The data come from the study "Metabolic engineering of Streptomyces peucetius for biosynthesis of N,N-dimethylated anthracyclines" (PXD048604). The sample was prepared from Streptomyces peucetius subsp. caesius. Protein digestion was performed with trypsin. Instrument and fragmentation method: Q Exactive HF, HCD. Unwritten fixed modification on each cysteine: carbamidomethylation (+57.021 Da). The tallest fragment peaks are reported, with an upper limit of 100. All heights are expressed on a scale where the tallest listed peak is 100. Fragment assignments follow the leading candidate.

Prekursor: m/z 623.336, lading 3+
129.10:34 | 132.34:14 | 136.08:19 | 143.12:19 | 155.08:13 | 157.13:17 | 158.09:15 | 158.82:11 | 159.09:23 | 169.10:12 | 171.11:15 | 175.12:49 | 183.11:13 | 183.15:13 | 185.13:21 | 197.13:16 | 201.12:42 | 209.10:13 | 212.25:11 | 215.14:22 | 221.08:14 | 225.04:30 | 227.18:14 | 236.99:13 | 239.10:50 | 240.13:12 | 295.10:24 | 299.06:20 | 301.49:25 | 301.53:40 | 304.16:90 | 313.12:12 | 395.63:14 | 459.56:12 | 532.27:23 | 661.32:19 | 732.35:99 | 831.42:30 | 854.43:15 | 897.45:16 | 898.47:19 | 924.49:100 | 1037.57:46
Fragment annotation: 175.12: y1, 304.16: y2, 532.27: y4, 661.32: y5, 732.35: y6, 831.42: y7, 924.49: b9, 1037.57: b10, 158.09: y1-NH3, 143.12: internal VA-CO, 157.13: internal LA-CO, 171.11: internal VA, 185.13: internal LA, 197.13: internal TL-H2O, 215.14: internal TL
Ranking:
1. ARPQATLADLVAELDER [probable, 90%]
Mods: none | Calculated mass: 1866.9799 Da | Backbone bonds with an ion: 7 of 16 | Observed mass: 1866.986 Da | Stretches of unproven order: A1-D9, L14-D15